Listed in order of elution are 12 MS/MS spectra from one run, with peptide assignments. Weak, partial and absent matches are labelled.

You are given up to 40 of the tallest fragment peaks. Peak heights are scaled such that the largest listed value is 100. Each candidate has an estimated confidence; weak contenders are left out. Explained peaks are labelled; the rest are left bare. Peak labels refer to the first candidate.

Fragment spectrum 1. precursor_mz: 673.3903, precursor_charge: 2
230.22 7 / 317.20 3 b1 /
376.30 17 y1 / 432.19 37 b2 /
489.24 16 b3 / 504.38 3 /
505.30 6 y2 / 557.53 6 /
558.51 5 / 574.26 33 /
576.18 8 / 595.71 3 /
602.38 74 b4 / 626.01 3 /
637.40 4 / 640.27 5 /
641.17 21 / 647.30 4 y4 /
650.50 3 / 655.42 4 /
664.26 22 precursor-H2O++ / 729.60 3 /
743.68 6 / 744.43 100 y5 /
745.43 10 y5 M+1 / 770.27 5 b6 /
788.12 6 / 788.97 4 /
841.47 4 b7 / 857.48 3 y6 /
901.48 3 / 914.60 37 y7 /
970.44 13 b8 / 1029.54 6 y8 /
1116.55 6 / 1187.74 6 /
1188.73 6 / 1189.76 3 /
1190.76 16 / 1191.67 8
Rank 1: (tmt)-SDGIPAAQ(deam)K(tmt) [99%]
Monoisotopic mass: 1344.7655 Da | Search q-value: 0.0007

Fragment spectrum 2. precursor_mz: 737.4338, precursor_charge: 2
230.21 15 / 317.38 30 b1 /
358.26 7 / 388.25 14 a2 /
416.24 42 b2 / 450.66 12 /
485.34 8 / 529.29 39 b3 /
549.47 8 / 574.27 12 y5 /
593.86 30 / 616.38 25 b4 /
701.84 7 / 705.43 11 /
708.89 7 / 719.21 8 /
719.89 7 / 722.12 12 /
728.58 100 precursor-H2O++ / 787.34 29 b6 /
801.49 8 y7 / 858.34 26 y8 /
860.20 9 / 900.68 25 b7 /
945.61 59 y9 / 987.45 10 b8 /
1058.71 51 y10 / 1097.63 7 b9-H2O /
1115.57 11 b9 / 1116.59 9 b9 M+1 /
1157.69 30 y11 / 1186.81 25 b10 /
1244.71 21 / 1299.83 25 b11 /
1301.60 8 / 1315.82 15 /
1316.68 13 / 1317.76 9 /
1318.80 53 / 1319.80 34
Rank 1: (tmt)-SVLSGNLSQAIR [99%]
Monoisotopic mass: 1472.8514 Da | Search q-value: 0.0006

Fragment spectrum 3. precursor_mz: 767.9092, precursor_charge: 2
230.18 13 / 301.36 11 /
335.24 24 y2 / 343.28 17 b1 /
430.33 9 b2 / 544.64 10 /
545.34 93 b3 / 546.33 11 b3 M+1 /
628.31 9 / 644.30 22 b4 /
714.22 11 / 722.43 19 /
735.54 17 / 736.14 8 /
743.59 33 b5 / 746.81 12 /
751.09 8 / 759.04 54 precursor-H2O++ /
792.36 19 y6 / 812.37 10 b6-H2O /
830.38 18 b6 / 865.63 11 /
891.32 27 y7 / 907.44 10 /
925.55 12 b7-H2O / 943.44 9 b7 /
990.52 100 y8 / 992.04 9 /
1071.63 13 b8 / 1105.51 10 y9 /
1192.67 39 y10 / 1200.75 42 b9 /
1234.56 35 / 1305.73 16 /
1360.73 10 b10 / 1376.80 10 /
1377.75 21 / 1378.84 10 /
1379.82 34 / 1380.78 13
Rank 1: (tmt)-LSDVVSIQQ(deam)C(cam)R [98%]
Monoisotopic mass: 1533.8024 Da | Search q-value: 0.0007

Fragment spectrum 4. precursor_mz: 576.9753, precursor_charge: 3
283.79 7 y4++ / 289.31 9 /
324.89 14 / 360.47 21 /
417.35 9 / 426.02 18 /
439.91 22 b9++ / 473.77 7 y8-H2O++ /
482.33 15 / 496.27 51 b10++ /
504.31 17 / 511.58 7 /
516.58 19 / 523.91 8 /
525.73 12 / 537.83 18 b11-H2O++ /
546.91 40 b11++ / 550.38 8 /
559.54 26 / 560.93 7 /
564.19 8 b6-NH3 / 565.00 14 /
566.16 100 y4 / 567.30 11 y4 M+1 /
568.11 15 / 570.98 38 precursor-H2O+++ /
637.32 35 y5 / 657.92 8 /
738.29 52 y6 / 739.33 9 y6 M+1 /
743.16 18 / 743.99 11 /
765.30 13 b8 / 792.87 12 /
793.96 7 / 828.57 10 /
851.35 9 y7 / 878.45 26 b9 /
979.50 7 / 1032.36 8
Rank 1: VTHGEGLAILTAPYMR [90%]
Monoisotopic mass: 1727.9029 Da | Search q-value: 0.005

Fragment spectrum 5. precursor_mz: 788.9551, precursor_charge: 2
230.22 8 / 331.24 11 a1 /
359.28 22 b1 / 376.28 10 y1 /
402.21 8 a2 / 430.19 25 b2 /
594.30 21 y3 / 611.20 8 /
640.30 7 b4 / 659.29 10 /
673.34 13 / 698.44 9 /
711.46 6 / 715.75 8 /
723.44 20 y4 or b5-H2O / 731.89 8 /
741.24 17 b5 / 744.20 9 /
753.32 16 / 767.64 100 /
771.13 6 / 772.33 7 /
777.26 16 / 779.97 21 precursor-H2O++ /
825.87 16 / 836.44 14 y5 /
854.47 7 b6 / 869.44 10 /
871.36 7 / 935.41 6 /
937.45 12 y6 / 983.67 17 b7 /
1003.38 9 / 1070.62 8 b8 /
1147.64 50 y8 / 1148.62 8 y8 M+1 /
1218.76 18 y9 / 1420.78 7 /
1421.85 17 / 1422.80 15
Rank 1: (tmt)-EAPLTIQ(deam)SMK(tmt) [99%]
Monoisotopic mass: 1575.8948 Da | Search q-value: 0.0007

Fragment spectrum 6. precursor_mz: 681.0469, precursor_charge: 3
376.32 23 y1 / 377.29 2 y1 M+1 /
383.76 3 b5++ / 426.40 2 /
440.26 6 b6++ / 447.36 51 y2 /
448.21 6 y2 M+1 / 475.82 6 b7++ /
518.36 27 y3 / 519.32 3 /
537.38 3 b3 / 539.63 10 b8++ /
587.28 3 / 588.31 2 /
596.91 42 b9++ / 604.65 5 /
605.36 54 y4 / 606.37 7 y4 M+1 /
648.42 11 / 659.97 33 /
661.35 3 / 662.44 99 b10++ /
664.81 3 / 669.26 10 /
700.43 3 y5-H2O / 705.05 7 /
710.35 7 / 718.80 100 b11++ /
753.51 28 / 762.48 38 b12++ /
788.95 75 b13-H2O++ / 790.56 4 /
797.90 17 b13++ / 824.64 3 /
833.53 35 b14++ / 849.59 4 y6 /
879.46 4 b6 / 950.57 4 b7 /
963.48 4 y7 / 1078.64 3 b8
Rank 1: (tmt)-GHLN(deam)NIAQNMLSAAK(tmt) [50%]; (tmt)-GHLNN(deam)IAQNMLSAAK(tmt) [50%]
Too few site-determining ions to place the modification firmly.

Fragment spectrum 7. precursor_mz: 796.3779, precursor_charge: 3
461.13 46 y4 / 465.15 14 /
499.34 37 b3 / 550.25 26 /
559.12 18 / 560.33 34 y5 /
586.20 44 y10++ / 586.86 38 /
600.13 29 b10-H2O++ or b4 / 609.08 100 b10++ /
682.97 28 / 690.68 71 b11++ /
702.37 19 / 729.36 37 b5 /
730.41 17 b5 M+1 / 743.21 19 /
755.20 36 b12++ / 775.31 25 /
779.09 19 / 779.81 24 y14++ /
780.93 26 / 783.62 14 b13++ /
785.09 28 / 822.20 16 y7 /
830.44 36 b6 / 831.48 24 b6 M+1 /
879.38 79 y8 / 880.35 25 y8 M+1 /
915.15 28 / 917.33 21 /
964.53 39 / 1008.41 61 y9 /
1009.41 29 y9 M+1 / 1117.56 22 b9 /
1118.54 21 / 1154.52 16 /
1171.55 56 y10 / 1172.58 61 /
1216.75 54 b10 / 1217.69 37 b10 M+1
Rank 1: (tmt)-GIVTETN(deam)GDVYEGDFVDGNR [85%]
Monoisotopic mass: 2386.1128 Da | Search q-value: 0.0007

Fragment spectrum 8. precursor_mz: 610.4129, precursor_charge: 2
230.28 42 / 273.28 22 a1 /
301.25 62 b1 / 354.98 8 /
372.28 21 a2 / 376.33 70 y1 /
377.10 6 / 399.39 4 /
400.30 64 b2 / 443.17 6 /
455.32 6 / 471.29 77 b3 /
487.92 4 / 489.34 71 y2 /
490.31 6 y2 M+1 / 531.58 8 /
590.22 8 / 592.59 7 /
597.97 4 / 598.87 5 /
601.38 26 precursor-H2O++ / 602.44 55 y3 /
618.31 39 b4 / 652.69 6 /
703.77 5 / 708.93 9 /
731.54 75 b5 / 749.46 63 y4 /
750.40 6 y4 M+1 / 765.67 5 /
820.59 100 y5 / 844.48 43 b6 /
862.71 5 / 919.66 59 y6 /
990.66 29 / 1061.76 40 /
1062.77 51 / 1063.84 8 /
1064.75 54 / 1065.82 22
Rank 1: (tmt)-AVAFLLK(tmt) [98%]
Monoisotopic mass: 1218.8106 Da | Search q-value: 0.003

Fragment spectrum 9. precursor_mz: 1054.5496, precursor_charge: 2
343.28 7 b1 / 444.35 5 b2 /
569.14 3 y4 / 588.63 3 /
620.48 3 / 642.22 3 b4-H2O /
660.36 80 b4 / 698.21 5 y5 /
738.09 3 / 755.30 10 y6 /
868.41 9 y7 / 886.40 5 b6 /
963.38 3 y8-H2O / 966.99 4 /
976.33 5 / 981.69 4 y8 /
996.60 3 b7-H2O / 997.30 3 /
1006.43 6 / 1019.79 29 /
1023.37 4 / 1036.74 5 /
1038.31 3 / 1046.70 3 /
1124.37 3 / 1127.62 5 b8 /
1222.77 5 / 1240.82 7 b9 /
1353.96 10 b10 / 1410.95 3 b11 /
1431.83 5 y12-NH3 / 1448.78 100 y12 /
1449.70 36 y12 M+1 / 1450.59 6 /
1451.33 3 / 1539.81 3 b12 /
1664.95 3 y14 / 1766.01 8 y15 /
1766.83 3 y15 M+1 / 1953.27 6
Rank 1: (tmt)-LTTDPQ(deam)QLLIGEYC(cam)AR [95%]
Monoisotopic mass: 2107.0822 Da | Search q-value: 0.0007

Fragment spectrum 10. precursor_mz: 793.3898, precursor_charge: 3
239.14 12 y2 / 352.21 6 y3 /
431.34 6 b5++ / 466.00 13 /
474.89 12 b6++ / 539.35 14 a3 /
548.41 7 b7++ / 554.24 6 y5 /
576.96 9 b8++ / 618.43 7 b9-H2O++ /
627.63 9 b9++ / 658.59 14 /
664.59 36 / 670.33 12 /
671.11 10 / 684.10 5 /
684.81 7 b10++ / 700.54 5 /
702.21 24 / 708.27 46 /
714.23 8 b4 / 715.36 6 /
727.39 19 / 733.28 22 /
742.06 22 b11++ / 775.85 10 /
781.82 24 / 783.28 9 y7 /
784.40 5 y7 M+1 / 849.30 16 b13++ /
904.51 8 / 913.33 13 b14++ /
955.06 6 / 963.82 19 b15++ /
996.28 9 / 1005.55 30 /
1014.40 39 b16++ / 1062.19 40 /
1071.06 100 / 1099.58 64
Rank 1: (tmt)-HAEFFSFGTNDLTQTTLGY [99%]
Monoisotopic mass: 2377.1429 Da | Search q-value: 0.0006

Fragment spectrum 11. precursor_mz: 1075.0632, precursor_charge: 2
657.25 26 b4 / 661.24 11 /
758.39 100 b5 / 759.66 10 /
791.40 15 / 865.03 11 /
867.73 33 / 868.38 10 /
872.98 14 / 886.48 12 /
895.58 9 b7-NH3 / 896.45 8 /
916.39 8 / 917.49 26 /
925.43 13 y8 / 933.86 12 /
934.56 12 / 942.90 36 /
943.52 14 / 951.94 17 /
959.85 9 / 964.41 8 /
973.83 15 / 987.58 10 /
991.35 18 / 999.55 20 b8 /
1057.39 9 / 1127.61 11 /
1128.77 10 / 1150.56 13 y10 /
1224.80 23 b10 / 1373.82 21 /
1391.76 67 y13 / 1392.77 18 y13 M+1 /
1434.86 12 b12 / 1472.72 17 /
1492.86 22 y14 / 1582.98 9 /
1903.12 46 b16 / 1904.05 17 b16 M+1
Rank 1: (tmt)-LQSVTPGSPQPLFYSAPM [90%]
Monoisotopic mass: 2148.1128 Da | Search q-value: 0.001

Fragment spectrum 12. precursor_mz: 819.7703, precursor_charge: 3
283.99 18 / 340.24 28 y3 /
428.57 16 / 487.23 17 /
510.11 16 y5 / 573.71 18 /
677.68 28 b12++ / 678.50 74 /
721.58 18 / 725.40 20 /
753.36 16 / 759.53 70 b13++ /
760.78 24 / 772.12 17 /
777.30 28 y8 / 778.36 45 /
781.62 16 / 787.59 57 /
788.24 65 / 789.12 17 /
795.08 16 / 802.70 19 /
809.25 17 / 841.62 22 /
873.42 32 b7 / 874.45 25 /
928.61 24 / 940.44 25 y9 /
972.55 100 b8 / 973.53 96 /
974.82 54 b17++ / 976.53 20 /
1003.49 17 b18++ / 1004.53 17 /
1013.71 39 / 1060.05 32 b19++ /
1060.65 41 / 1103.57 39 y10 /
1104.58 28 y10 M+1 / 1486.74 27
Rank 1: (tmt)-LGPAFTGVPEGVYYPAVGISSF [90%]
Monoisotopic mass: 2456.2831 Da | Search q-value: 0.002

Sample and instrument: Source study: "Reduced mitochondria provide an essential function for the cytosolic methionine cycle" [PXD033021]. Sample source (organism): Paratrimastix pyriformis. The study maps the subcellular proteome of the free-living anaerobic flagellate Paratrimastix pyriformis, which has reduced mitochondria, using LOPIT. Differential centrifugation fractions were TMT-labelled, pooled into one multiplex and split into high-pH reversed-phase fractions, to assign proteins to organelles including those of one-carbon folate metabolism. Sample conditions: material: cells; tmt channels: differential centrifugation subcellular fractions (LOPIT). Protease for the digest: trypsin. Spectra from Orbitrap Fusion, fragmentation method CID. The fragment scans are low resolution (about ±0.5 m/z).